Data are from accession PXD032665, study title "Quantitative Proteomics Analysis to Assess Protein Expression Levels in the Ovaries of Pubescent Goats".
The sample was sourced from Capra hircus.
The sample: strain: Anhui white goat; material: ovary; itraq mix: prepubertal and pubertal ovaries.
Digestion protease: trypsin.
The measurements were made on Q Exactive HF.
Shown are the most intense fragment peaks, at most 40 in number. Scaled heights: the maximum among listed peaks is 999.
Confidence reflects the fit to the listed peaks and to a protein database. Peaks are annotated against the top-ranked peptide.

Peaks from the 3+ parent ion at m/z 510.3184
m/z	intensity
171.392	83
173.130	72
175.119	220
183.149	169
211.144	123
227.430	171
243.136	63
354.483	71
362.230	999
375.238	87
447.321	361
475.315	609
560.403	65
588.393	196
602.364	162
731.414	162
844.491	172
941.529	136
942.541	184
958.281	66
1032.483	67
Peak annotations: 175.12 [y1] | 183.15 [int(IP-CO)] | 211.14 [int(IP)] | 243.14 [int(LE)] | 362.23 [b1] | 375.24 [y3] | 447.32 [a2] | 475.32 [b2] | 560.40 [a3] | 588.39 [b3] | 602.36 [y5] | 731.41 [y6] | 844.49 [y7] | 941.53 [y8]
Top candidate: [iTRAQ8plex]-GIIPLENLSIR, probability 99%
Modifications: an iTRAQ 8-plex tag on the N-terminus
Formula: C62[13C]7H121N18[15N]O19
Precursor mass error: +2.8 ppm
Intensity explained: 83%
Backbone bonds with an ion: 8 of 10
Measured neutral mass: 1527.933 Da